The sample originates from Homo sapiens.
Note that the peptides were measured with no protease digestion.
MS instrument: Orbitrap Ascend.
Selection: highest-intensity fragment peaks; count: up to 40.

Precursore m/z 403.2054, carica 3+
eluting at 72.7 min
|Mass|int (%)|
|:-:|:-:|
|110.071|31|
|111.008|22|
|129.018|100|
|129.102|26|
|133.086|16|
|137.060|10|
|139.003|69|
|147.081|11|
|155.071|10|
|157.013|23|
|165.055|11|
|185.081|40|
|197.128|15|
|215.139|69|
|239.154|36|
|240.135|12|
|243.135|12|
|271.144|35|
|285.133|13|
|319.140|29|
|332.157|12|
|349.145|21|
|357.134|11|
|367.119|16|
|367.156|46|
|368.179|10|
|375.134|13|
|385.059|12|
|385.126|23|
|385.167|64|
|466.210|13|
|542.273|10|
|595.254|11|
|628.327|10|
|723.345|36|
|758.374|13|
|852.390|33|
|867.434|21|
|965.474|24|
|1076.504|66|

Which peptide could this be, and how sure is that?
LELEKEFHY
P(correct): 99%
Competing matches: -

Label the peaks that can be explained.
110.071	H immonium
215.139	a2+
243.135	b2+
319.140	y2+
466.210	y3+
542.273	internal KEFH
595.254	y4+
723.345	y5+
852.390	y6+
965.474	y7+
1076.504	y8-H2O+